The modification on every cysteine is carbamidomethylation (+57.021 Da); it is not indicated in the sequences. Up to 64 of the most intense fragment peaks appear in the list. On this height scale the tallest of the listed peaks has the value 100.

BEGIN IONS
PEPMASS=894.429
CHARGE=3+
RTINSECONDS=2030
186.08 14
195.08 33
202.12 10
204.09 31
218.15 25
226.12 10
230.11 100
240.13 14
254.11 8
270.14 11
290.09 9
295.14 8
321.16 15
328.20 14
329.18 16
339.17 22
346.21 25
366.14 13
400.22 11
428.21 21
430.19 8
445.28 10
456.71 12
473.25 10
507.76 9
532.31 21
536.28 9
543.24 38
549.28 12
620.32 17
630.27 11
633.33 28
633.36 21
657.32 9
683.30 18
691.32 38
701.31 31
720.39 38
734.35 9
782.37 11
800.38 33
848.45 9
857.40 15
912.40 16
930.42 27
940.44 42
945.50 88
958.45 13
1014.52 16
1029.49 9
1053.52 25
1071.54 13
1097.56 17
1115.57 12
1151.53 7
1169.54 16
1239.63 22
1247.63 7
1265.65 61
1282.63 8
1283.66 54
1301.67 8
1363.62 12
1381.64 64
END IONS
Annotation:
m/z 202.12: a2
m/z 218.15: y2
m/z 226.12: internal QP
m/z 230.11: b2
m/z 270.14: internal PAT
m/z 328.20: y3-H2O
m/z 329.18: y3-NH3
m/z 346.21: y3
m/z 428.21: internal PSSGV
m/z 445.28: y4
m/z 473.25: y9²⁺
m/z 507.76: y10-H3PO4²⁺
m/z 532.31: y5
m/z 543.24: internal PSSGVD
m/z 633.36: y6
m/z 657.32: b7
m/z 691.32: y13²⁺
m/z 720.39: y7
m/z 848.45: y8
m/z 912.40: b10-H2O
m/z 930.42: b10
m/z 945.50: y9
m/z 1014.52: y10-H3PO4
m/z 1029.49: b11
m/z 1115.57: y11-H3PO4
m/z 1169.54: b13-H2O
m/z 1282.63: b14-H2O
m/z 1283.66: y13-H3PO4
m/z 1363.62: y13-H2O
m/z 1381.64: y13
Likeliest peptide: TQPSSGVDSAVGTLPATS(ph)PQSTSVQAK
Assignment confidence: almost certain
Formula: C108H182N31O46P
Explained intensity: 56%
Protein's organism: Homo sapiens
Precursor neutral mass: 2680.265 Da

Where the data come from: Organism of origin: Homo sapiens. Protease used: trypsin. The instrument was Q Exactive HF, and the fragmentation method was CID.